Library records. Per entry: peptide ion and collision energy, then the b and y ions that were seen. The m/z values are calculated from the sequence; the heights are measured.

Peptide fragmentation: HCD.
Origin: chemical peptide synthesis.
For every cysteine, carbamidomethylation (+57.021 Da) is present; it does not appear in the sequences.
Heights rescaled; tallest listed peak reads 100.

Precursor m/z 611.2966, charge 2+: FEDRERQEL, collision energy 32
473.241; 100 (y7 2+)
415.728; 81 (y6 2+)
545.749; 39 (b8 2+)
417.199; 35 (b6 2+)
545.304; 17 (y4)
677.289; 17 (b5)
277.118; 14 (b2)
481.228; 11 (b7 2+)
674.347; 11 (y5)
132.102; 8 (y1)
548.246; 7 (b4)
833.390; 6 (b6)

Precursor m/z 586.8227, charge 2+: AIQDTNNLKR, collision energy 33
988.517; 100 (y8)
860.458; 86 (y7)
185.128; 70 (b2)
494.762; 49 (y8 2+)
745.432; 43 (y6)
175.119; 43 (y1)
551.304; 21 (y9 2+)
644.384; 17 (y5)
313.187; 14 (b3)
303.214; 12 (y2)
373.219; 10 (y6 2+)
530.341; 9 (y4)
428.214; 5 (b4)

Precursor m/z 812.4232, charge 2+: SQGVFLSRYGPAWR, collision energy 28
175.119; 100 (y1)
1449.727; 59 (b13)
273.119; 51 (b3)
749.373; 44 (y6)
216.098; 41 (b2)
1263.648; 31 (b12)
372.188; 29 (b4)
875.473; 27 (b8)
704.878; 24 (y12 2+)
586.310; 22 (y5)
529.288; 19 (y4)
1095.558; 12 (b10)
519.256; 11 (b5)
1038.537; 11 (b9)
361.198; 9 (y2)
626.833; 7 (y10 2+)

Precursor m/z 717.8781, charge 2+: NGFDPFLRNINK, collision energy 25
1001.589; 100 (y8)
501.298; 80 (y8 2+)
434.167; 66 (b4)
319.140; 32 (b3)
261.156; 29 (y2)
1116.616; 26 (y9)
172.072; 21 (b2)
1174.600; 20 (b10)
660.857; 18 (y11 2+)
558.812; 17 (y9 2+)
632.346; 14 (y10 2+)
644.384; 13 (y5)
147.113; 12 (y1)
1288.643; 8 (b11)
757.468; 6 (y6)
1061.516; 5 (b9)
644.825; 5 (b11 2+)
791.372; 5 (b7)
374.240; 4 (y3)
947.473; 3 (b8)
488.283; 3 (y4)
904.536; 3 (y7)
587.804; 3 (b10 2+)
678.288; 2 (b6)
1263.684; 2 (y10)
531.262; 1 (b9 2+)
531.220; 1 (b5)
1320.706; 1 (y11)

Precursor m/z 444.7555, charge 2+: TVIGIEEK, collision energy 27
688.388; 100 (y6)
201.123; 39 (b2)
575.304; 35 (y5)
276.155; 6 (y2)
344.697; 5 (y6 2+)
405.198; 5 (y3)
518.282; 4 (y4)
787.456; 2 (y7)
147.113; 2 (y1)
314.207; 2 (b3)
371.229; 1 (b4)
394.232; 1 (y7 2+)

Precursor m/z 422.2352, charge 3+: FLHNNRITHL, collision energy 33
502.773; 100 (y8 2+)
867.480; 48 (y7)
269.161; 39 (y2)
434.243; 30 (y7 2+)
132.102; 23 (y1)
753.437; 15 (y6)
559.315; 13 (y9 2+)
370.208; 13 (y3)
391.706; 9 (b6 2+)
398.219; 9 (b3)
261.160; 6 (b2)
498.772; 5 (b8 2+)
448.248; 4 (b7 2+)
377.222; 3 (y6 2+)
483.293; 3 (y4)
639.394; 3 (y5)
782.406; 3 (b6)
996.537; 3 (b8)
1004.538; 2 (y8)
567.302; 1 (b9 2+)
895.490; 1 (b7)

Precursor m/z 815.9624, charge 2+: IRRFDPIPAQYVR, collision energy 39
943.536; 100 (y8)
688.389; 30 (b5)
175.119; 24 (y1)
733.399; 12 (y6)
681.370; 6 (y11 2+)
426.294; 6 (b3)
597.841; 5 (b10 2+)
573.362; 5 (b4)
1205.631; 4 (y10)
270.192; 4 (b2)
274.187; 3 (y2)
1058.563; 3 (y9)
636.346; 2 (y5)
437.251; 2 (y3)
679.372; 2 (b11 2+)
759.420; 2 (y12 2+)
898.526; 2 (b7)
846.483; 1 (y7)
533.811; 1 (b9 2+)
1361.732; 1 (y11)
498.293; 1 (b8 2+)
565.309; 1 (y4)
728.907; 1 (b12 2+)